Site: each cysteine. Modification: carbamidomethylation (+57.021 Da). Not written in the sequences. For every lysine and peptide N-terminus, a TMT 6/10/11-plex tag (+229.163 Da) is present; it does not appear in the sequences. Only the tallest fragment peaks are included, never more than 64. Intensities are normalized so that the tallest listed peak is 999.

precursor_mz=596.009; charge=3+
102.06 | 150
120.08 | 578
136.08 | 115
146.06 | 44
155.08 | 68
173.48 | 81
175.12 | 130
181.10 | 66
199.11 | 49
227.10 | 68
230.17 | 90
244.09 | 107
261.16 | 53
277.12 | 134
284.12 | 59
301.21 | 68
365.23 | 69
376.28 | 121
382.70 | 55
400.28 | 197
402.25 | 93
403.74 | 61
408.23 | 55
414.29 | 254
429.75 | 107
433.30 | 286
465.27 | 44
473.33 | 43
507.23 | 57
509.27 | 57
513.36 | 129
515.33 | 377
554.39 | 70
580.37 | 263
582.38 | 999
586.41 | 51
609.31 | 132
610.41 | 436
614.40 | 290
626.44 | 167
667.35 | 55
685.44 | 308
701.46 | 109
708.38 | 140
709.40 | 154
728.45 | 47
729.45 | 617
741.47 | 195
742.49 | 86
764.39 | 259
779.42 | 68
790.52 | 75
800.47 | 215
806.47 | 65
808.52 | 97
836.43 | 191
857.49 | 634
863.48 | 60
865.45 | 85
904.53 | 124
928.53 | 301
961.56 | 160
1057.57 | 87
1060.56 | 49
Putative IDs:
- ALPAFEAGDAVIQVR (confident, 99%)
Modified residues: only the fixed ones
Molecular formula: C78[13C]4H133N20[15N]O23
Calculated monoisotopic mass: 1784.9988 Da
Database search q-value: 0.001
Protein match: Uncharacterized protein (CHLRE_09g386759v5, A0A2K3DCH8)
Order not shown by the fragments: P3-A4, Q13-V14
Fragment ions:
y1	175.12
y3	402.25
y4	515.33
y5	614.40
y6	685.44
y7	800.47
y8	857.49
y9	928.53
y10	1057.57
b1	301.21
b2	414.29
b4	582.38
b5	729.45
a4	554.39
a5	701.46
AGD internal	244.09
FE internal	277.12
Imm-E	102.06
Imm-F	120.08
tag ion	230.17

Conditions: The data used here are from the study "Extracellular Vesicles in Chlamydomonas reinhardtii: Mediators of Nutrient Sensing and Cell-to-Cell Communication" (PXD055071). Species sampled: Chlamydomonas reinhardtii. Sample details: material: extracellular vesicles from culture medium. The peptides come from proteins digested with trypsin. These are HCD spectra acquired on Orbitrap Fusion.